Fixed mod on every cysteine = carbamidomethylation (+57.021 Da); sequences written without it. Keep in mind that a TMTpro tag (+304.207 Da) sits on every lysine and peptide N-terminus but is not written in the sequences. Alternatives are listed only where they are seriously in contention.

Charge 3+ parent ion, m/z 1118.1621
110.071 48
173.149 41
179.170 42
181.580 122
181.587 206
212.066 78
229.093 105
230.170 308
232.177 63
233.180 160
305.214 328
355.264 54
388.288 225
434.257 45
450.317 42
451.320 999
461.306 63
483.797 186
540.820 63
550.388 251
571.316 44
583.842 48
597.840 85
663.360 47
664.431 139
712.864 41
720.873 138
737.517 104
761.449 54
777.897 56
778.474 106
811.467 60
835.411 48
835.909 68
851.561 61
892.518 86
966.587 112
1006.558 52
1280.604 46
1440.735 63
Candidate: KNDNNMDNDS(ph)S(ph)DNNNNNNVK
Probability: 99%
Chemical formula: C108[13C]21H211N35[15N]6O56P2S
Calculated mass: 3351.4646 Da
Explained intensity: 64%
Bonds covered: 15 of 19
Protein: Phosphoinositide phospholipase C (PF3D7_1013500, Q8IJR0)
Residues: 912-931
Organism: Plasmodium falciparum
Peaks accounted for:
110.071 48 unknown
173.149 41 unknown
179.170 42 unknown
181.580 122 unknown
181.587 206 unknown
212.066 78 unknown
229.093 105 internal NN
230.170 308 unknown
232.177 63 unknown
233.180 160 unknown
305.214 328 tag ion
355.264 54 unknown
388.288 225 unknown
434.257 45 unknown
450.317 42 unknown
451.320 999 y1
461.306 63 unknown
483.797 186 b3++
540.820 63 b4++
550.388 251 y2
571.316 44 unknown
583.842 48 unknown
597.840 85 b5++
663.360 47 b6++
664.431 139 y3
712.864 41 unknown
720.873 138 b7++
737.517 104 b1
761.449 54 y4-NH3
777.897 56 b8++
778.474 106 y4
811.467 60 unknown
835.411 48 b9++
835.909 68 b9++ 13C
851.561 61 b2
892.518 86 y5
966.587 112 b3
1006.558 52 y6
1280.604 46 unknown
1440.735 63 b7

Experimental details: The sample originates from Plasmodium falciparum 3D7. Recorded for this sample: strain: 3D7; material: schizonts; treatment: compound 2 for 2 h then washout for 15 min; extract: phosphopeptides (SMOAC TiO2 and Fe-NTA), high pH reversed-phase fraction; tmt mix: PKG-GFP control, pkg T695A and pkg T695E lines (rapamycin treated), 3 biological x 2 technical replicates; fraction: 4. enzyme=trypsin. Recorded with HCD fragmentation (instrument: Orbitrap Eclipse).